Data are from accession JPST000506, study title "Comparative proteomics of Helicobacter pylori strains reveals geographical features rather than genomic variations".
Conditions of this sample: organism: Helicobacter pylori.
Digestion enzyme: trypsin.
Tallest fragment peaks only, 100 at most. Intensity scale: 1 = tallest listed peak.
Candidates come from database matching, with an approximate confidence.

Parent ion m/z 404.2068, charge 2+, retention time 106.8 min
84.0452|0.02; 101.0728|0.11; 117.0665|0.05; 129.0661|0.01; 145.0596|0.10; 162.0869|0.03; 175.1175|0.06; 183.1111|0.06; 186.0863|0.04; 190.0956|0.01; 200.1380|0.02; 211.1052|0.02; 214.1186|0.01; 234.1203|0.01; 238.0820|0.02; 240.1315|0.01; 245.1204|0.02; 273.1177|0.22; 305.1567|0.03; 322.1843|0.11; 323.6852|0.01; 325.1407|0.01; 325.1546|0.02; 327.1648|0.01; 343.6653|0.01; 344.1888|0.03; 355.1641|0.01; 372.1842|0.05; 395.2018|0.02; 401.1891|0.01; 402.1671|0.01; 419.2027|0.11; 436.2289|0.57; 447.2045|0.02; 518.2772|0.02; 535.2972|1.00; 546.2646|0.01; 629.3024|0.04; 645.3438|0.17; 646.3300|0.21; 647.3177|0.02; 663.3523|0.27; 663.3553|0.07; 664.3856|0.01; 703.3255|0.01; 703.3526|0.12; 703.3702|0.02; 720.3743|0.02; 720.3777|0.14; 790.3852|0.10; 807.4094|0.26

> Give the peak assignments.
535.2972 -> y4, 436.2289 -> y3, 807.4094 -> p, 273.1177 -> b3, 646.3300 -> y5-NH3, 720.3777 -> y6, 703.3526 -> y6-NH3, 322.1843 -> y2, 419.2027 -> y3-NH3, 145.0596 -> b2, 663.3553 -> y5, 175.1175 -> y1, 372.1842 -> b4, 117.0665 -> a2, 186.0863 -> GQ internal, 305.1567 -> y2-NH3, 344.1888 -> a4, 518.2772 -> y4-NH3, 245.1204 -> a3, 84.0452 -> immonium Q-NH3, 395.2018 -> p-H2O^2+, 355.1641 -> b4-NH3, 214.1186 -> VN internal

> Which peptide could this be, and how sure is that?
1. SGQVNFR, 99%

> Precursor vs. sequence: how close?
Calc. m/z 404.2090, error -5.5 ppm.